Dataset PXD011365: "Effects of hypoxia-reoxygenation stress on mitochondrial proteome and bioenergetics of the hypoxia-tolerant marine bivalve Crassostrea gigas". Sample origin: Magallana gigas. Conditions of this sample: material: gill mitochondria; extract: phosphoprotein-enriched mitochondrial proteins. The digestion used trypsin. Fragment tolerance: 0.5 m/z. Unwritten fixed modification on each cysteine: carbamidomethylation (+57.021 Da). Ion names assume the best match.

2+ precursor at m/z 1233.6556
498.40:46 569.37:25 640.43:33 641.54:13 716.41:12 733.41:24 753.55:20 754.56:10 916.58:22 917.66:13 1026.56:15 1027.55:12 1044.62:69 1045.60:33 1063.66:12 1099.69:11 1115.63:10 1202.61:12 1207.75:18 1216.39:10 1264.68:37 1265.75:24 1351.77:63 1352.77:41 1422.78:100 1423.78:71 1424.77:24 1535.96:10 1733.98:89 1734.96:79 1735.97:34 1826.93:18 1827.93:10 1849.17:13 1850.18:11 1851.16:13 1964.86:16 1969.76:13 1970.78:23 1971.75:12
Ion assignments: [(498.40, "y4"), (569.37, "y5"), (640.43, "y6"), (641.54, "y6 isotope"), (716.41, "b7-NH3"), (733.41, "b7"), (753.55, "y7"), (754.56, "y7 isotope"), (916.58, "y8"), (917.66, "y8 isotope"), (1026.56, "b10-H2O"), (1044.62, "y10"), (1045.60, "y10 isotope"), (1063.66, "y20^2+"), (1115.63, "b11"), (1202.61, "b12"), (1207.75, "y11"), (1264.68, "y12"), (1265.75, "y12 isotope"), (1351.77, "y13"), (1352.77, "y13 isotope"), (1422.78, "y14"), (1423.78, "y14 isotope"), (1535.96, "y15"), (1733.98, "y17"), (1734.96, "y17 isotope"), (1826.93, "b18"), (1827.93, "b18 isotope"), (1849.17, "y18"), (1850.18, "y18 isotope")]
First choice: IGVAYNDPTIASGYGAYIAAPLLR - very high, 99%
Modified residues: none; Elemental formula: C114H176N28O33; Theoretical neutral mass: 2465.2955 Da; Precursor mass error: +0.5 ppm; Observed mass: 2465.297 Da; Residues whose order the peaks leave open: I1-A4, Y5-N6, P8-T9, G15-A16, P21-R24